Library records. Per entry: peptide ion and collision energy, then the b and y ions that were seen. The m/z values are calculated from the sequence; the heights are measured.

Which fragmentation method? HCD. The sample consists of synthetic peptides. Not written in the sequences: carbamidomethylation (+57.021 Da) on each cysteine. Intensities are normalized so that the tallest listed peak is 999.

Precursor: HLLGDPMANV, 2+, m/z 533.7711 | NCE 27
```
118.086	113 [y1+]
232.129	561 [y2+]
251.150	114 [b2+]
268.645	7 [b5++]
303.166	104 [y3+]
317.171	293 [b6++]
364.234	47 [b3+]
382.692	216 [b7++]
418.210	260 [b8++]
421.256	23 [b4+]
475.232	28 [b9++]
531.260	58 [y5+]
536.283	693 [b5+]
633.336	634 [b6+]
764.376	943 [b7+]
816.392	8 [y8+]
835.413	999 [b8+]
949.456	263 [b9+]
```

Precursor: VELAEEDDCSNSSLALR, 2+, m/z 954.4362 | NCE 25
```
175.119	347 [y1+]
229.118	925 [b2+]
288.203	366 [y2+]
342.202	688 [b3+]
359.240	673 [y3+]
413.239	423 [b4+]
472.324	205 [y4+]
504.251	16 [y9++]
542.282	302 [b5+]
559.356	273 [y5+]
646.388	301 [y6+]
671.325	223 [b6+]
683.799	75 [y12++]
748.320	112 [y13++]
760.431	265 [y7+]
783.839	267 [y14++]
786.352	180 [b7+]
840.381	962 [y15++]
847.463	504 [y8+]
901.379	141 [b8+]
904.902	99 [y16++]
1007.494	431 [y9+]
1061.409	58 [b9+]
1122.521	512 [y10+]
1148.441	43 [b10+]
1237.548	945 [y11+]
1262.484	42 [b11+]
1349.516	96 [b12+]
1366.590	999 [y12+]
1436.548	25 [b13+]
1495.633	867 [y13+]
1549.632	91 [b14+]
1566.670	510 [y14+]
1620.669	29 [b15+]
1679.754	137 [y15+]
1733.753	36 [b16+]
```

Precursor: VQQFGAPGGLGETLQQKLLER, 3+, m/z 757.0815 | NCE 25
```
175.119	48 [y1+]
228.134	540 [b2+]
304.162	10 [y2+]
356.193	276 [b3+]
417.246	18 [y3+]
503.261	117 [b4+]
530.330	18 [y4+]
560.283	16 [b5+]
564.840	14 [y9++]
631.320	110 [b6+]
657.872	25 [y11++]
714.414	13 [y12++]
728.373	14 [b7+]
742.925	15 [y13++]
771.436	31 [y14++]
819.962	999 [y15++]
855.481	121 [y16++]
883.992	527 [y17++]
957.526	569 [y18++]
1021.555	603 [y19++]
```

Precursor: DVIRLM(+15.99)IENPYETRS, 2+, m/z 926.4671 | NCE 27
```
215.103	32 [b2+]
262.151	34 [y2+]
363.199	564 [y3+]
484.288	81 [b4+]
752.357	127 [y6+]
819.419	52 [y13++]
866.400	346 [y7+]
868.954	999 [y14++]
873.946	407 [b14++]
986.534	170 [b8+]
995.443	58 [y8+]
1100.577	154 [b9+]
1108.527	47 [y9+]
1489.736	42 [b12+]
```

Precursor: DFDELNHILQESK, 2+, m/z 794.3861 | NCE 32
```
147.113	552 [y1+]
234.145	999 [y2+]
263.103	562 [b2+]
363.187	365 [y3+]
378.130	785 [b3+]
427.740	68 [y7++]
484.762	75 [y8++]
491.246	418 [y4+]
507.172	483 [b4+]
541.304	81 [y9++]
604.330	866 [y5+]
605.825	196 [y10++]
620.256	118 [b5+]
663.338	366 [y11++]
717.414	390 [y6+]
734.299	110 [b6+]
736.873	276 [y12++]
854.473	580 [y7+]
871.358	689 [b7+]
968.516	740 [y8+]
984.442	640 [b8+]
1081.600	340 [y9+]
1097.526	489 [b9+]
1210.643	134 [y10+]
1225.585	263 [b10+]
1325.670	300 [y11+]
1354.627	242 [b11+]
1441.659	93 [b12+]
```

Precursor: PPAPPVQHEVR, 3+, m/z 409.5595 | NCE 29
```
175.119	212 [y1+]
270.648	113 [y4++]
274.187	112 [y2+]
334.677	35 [y5++]
363.203	125 [b4+]
403.230	101 [y3+]
432.738	95 [y7++]
481.264	999 [y8++]
516.783	79 [y9++]
540.289	188 [y4+]
559.324	94 [b6+]
565.309	143 [y10++]
668.347	72 [y5+]
687.382	55 [b7+]
864.469	93 [y7+]
961.521	44 [y8+]
```

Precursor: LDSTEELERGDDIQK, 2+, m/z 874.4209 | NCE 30
```
147.113	453 [y1+]
229.118	275 [b2+]
275.171	365 [y2+]
316.150	95 [b3+]
388.255	319 [y3+]
503.282	205 [y4+]
601.804	76 [y10++]
666.326	103 [y11++]
680.797	214 [b12++]
716.849	153 [y12++]
737.339	111 [b13++]
760.365	958 [y13++]
817.879	251 [y14++]
831.432	154 [y7+]
960.474	155 [y8+]
1073.559	227 [y9+]
1130.532	486 [b10+]
1202.601	259 [y10+]
1245.559	376 [b11+]
1331.644	111 [y11+]
1360.586	999 [b12+]
1473.670	367 [b13+]
1601.729	208 [b14+]
```

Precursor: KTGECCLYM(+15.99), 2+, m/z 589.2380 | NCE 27
```
166.053	999 [y1+]
230.150	19 [b2+]
287.171	6 [b3+]
288.626	2 [b5++]
329.117	677 [y2+]
368.641	28 [b6++]
416.214	56 [b4+]
425.183	36 [b7++]
442.201	40 [y3+]
506.715	12 [b8++]
576.245	61 [b5+]
602.231	36 [y4+]
736.275	151 [b6+]
762.262	32 [y5+]
849.359	606 [b7+]
891.305	3 [y6+]
948.326	10 [y7+]
1012.423	612 [b8+]
1049.374	5 [y8+]
```

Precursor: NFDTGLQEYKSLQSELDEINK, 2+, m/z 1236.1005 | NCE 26
```
261.156	579 [y2+]
262.119	124 [b2+]
374.240	321 [y3+]
377.146	85 [b3+]
478.193	32 [b4+]
503.282	496 [y4+]
535.215	134 [b5+]
618.309	219 [y5+]
648.299	207 [b6+]
731.393	211 [y6+]
776.357	175 [b7+]
860.436	120 [y7+]
870.907	35 [b15++]
905.400	234 [b8+]
912.455	89 [y15++]
947.468	368 [y8+]
968.997	45 [y16++]
984.963	112 [b17++]
997.507	214 [y17++]
1048.031	999 [y18++]
1049.484	256 [b18++]
1068.463	196 [b9+]
1075.527	264 [y9+]
1105.545	371 [y19++]
1106.026	445 [b19++]
1163.048	90 [b20++]
1179.079	157 [y20++]
1188.611	207 [y10+]
1196.558	115 [b10+]
1275.643	579 [y11+]
1283.590	111 [b11+]
1396.674	164 [b12+]
1403.738	290 [y12+]
1524.733	190 [b13+]
1566.801	256 [y13+]
1823.902	101 [y15+]
1853.892	106 [b16+]
1968.919	145 [b17+]
1994.008	44 [y17+]
```

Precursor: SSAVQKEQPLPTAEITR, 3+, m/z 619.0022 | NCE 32
```
175.071	52 [b2+]
175.119	102 [y1+]
246.108	64 [b3+]
345.177	63 [b4+]
389.251	28 [y3+]
394.219	136 [y7++]
429.719	66 [b8++]
473.235	32 [b5+]
478.246	51 [b9++]
518.293	21 [y4+]
583.314	20 [b11++]
589.330	64 [y5+]
690.378	107 [y6+]
691.886	21 [y12++]
730.373	70 [b7+]
787.431	999 [y7+]
790.420	22 [b15++]
858.432	224 [b8+]
900.515	32 [y8+]
997.568	81 [y9+]
1068.568	39 [b10+]
```

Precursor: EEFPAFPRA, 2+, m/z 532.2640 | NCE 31
```
245.642	2 [y4++]
246.156	7 [y2+]
259.092	350 [b2+]
329.687	607 [y6++]
343.209	175 [y3+]
403.221	86 [y7++]
406.161	16 [b3+]
490.277	204 [y4+]
503.214	2 [b4+]
561.314	290 [y5+]
574.251	2 [b5+]
658.367	999 [y6+]
805.436	159 [y7+]
934.478	6 [y8+]
```